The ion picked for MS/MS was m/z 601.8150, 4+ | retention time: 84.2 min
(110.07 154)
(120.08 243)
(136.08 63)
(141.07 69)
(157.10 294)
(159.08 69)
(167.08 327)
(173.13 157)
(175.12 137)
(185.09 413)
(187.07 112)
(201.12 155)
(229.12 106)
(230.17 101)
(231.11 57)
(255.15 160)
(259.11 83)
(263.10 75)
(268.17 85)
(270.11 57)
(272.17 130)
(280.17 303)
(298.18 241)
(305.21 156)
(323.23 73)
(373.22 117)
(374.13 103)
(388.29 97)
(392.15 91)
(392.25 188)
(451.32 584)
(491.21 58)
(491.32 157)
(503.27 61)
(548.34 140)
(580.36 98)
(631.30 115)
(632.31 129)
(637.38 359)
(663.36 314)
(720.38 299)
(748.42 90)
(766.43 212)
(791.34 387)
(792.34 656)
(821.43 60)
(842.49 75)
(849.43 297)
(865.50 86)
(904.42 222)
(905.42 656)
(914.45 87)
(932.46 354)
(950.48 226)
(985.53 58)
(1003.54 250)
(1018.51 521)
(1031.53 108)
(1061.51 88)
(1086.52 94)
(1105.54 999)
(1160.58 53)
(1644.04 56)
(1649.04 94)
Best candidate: (+304.21)-SVGDGETVEFDVVEGEK(+304.21)
Estimated confidence: very strong, 99%
Could also be: -
Formula: C92[13C]14H168N20[15N]4O38 | Explained intensity: 34% | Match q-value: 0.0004 | Neutral mass: 2403.231 Da | Stretches of unproven order: V8-V12
Annotated peaks:
451.32,y(1)
580.36,y(2)
637.38,y(3)
766.43,y(4)
865.50,y(5)
392.25,b(1)
491.32,b(2)
548.34,b(3)
663.36,b(4)
720.38,b(5)
849.43,b(6)
950.48,b(7)
748.42,y(4)-H2O
932.46,b(7)-H2O
1031.53,b(8)-H2O
1160.58,b(9)-H2O
821.43,a(6)
374.13,int. EFD-H2O
392.15,int. EFD
491.21,int. VEFD
120.08,F immonium
305.21,cleaved tag

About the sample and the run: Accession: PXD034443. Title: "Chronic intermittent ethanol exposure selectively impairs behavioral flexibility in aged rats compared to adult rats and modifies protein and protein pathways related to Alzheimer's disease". Origin (species): Rattus norvegicus. Sample details: material: hippocampus; time: young adult (8 weeks old at start); tmt mix: ethanol gavage and water gavage rats; fraction: 9. Proteins were proteolysed with trypsin. What were the spectra measured on? Q Exactive HF.